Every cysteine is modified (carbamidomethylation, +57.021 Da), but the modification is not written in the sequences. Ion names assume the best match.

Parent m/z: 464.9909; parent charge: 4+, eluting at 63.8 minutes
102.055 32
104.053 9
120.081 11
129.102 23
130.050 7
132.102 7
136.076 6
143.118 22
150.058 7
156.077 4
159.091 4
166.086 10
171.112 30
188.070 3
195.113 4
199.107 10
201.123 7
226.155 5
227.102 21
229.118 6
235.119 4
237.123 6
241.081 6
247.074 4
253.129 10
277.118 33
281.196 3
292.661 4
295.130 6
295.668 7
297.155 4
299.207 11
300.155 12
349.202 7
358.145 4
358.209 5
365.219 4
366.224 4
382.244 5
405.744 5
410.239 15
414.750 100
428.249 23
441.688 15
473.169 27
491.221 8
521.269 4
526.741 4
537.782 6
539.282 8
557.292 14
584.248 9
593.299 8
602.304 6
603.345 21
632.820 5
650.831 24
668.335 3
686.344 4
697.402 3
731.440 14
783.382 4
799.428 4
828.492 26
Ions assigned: y1 +L = 132.102, y5 = 603.345, y6 +K = 731.440, y6++ = 366.224, y7 +P = 828.492, y7++ = 414.750, y9++ +MD = 537.782, y10++ +E = 602.304, y11++ +P = 650.831, b3 +KGL = 299.207, b4 +E = 428.249, b5 +E = 557.292, b7 +PE = 783.382, y7-H2O++ = 405.744, y10-H2O++ = 593.299, b3-H2O = 281.196, b4-H2O = 410.239, b5-H2O = 539.282, internal-GL-CO = 143.118, internal-GL = 171.112, internal-EP-CO = 199.107, internal-DL-CO = 201.123, internal-PK = 226.155, internal-EP = 227.102, internal-DL = 229.118, internal-MD = 247.074, internal-GLE = 300.155, internal-PEM = 358.145, internal-PEMD = 473.169, internal-PKSRDL = 697.402, imm(E) = 102.055, imm(M) = 104.053
Putative IDs:
1. KGLEEPEMDPKSRDLL (prob. 99%)
Precursor mass error: -0.3 ppm
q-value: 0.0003
Observed mass: 1855.934 Da

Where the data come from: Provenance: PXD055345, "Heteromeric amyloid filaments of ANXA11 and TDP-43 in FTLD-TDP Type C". The material is from Homo sapiens. Recorded for this sample: material: prefrontal cortex, sarkosyl-insoluble filament extract; clinical group: FTLD-TDP type C; extract: sarkosyl-insoluble, chymotrypsin digest; fraction: 1. Enzyme used for proteolysis: chymotrypsin. Fragmentation by HCD; spectra measured on Q Exactive Plus.